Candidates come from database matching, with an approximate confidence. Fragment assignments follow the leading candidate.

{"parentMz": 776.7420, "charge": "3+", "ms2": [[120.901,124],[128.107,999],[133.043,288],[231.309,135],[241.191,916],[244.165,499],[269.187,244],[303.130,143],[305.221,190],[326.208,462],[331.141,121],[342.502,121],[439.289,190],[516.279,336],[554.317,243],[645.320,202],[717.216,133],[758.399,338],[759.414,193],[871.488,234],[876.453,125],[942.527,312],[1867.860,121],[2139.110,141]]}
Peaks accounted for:
244.165 → y2 +PK
516.279 → y5 +GNT
645.320 → y6 +E
758.399 → y7 +L
871.488 → y8 +I
942.527 → y9 +A
269.187 → b2 +(ac)-II
326.208 → b3 +G
439.289 → b4 +I
554.317 → b5 +D
128.107 → a1
241.191 → a2
303.130 → int. TNS
331.141 → int. C(cam)VA
133.043 → immonium C(cam)
Match: (ac)-IIGIDLGTTNSC(cam)VAILEGNTPK
Confidence in the match: 40%

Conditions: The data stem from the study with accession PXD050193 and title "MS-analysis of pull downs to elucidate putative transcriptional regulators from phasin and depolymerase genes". The sample was sourced from Cupriavidus necator H16. Sample details: strain: Re2058/pCB113 (derived from H16); material: promoter pull-down eluate from crude protein extract; medium: mineral salts medium with canola oil and urea; treatment: promoter DNA pull-down. Digestion enzyme: trypsin. MS/MS acquired on Q Exactive HF. These are deconvoluted peaks, so an ion of higher charge, the precursor included, can appear at its 1+ m/z.